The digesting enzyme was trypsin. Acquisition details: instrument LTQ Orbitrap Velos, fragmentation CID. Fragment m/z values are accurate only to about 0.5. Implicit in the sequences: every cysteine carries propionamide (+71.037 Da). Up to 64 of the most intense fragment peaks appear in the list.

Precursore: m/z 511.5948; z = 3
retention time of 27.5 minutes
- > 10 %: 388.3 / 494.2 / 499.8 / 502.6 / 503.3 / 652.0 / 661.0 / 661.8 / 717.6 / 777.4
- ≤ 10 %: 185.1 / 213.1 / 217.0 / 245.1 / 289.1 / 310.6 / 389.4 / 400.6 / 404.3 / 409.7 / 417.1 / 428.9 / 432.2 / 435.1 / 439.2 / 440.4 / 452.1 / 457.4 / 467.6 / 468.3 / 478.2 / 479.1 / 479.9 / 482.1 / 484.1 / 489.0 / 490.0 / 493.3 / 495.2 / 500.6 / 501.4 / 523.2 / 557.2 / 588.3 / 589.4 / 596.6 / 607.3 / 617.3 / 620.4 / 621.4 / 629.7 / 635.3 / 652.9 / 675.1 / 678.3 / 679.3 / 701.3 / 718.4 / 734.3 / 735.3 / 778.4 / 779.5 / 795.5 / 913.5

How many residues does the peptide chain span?
Peptide length = 13 residues.

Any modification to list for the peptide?
The answer is no.

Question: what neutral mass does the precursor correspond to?
Neutral mass = 3 × (m/z − 1.00728) = 1531.763 Da.

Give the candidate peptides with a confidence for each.
VLEEQAKDPSNFR, 0.99

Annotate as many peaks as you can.
| m/z | ion |
|---|---|
| 620.4 | y5 |
| 432.2 | y7++ |
| 661.0 | y11++ |
| 717.6 | y12++ |
| 213.1 | b2 |
| 913.5 | b8 |
| 652.0 | y11-H2O++ |
| 621.4 | y5 13C |

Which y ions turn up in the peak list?
y5, y7, y11 and y12.

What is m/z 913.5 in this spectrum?
m/z 913.5: b8, the first 8 residues (VLEEQAKD), charge 1+.